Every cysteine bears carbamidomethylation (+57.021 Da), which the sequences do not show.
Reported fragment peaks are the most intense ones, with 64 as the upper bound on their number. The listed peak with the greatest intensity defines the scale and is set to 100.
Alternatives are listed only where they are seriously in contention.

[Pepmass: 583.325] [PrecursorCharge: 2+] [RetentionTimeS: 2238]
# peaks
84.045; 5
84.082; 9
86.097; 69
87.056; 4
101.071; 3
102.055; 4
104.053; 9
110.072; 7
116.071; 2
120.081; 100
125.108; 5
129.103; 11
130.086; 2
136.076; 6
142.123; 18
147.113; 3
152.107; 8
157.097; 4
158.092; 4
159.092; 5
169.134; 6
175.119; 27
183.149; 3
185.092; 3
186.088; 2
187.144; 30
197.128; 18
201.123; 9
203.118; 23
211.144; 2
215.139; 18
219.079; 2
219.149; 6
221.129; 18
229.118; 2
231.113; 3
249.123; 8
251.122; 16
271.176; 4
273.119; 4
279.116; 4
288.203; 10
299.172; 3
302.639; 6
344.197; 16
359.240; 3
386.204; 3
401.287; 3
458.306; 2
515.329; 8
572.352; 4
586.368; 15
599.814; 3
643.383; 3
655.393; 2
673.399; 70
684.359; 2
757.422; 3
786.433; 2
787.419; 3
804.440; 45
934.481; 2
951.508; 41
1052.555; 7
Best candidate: LTFMSANLLR
Probability correct: 99%
Elemental formula: C52H88N14O14S
Cleavages seen: 9 of 9
Source protein: Eukaryotic translation elongation factor 1 (EmuJ_000113800, A0A087VYS3)
Residues: 319-328
Taxon: Echinococcus multilocularis
Measured neutral mass: 1164.635 Da
Order not shown by the fragments: none
Peak annotations: 86.097 = immonium L/I | 87.056 = immonium N | 104.053 = immonium M | 120.081 = immonium F | 158.092 = y1-NH3 | 175.119 = y1 | 186.088 = internal AN | 187.144 = a2 | 197.128 = b2-H2O | 215.139 = b2 | 219.079 = internal MS | 221.129 = internal TF-CO | 231.113 = internal TF-H2O | 249.123 = internal TF | 251.122 = internal FM-CO | 271.176 = y2-NH3 | 273.119 = internal SAN | 279.116 = internal FM | 288.203 = y2 | 299.172 = internal ANL | 344.197 = b3-H2O | 386.204 = internal SANL | 401.287 = y3 | 515.329 = y4 | 586.368 = y5 | 655.393 = y6-H2O | 673.399 = y6 | 786.433 = y7-H2O | 787.419 = y7-NH3 | 804.440 = y7 | 934.481 = y8-NH3 | 951.508 = y8 | 1052.555 = y9

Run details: Material from Echinococcus multilocularis was analysed. Sample conditions: material: metacestode vesicle tissue; method: nanoLC C18, Q Exactive, data-dependent label-free. The protease used was trypsin. Peptide fragmentation: HCD.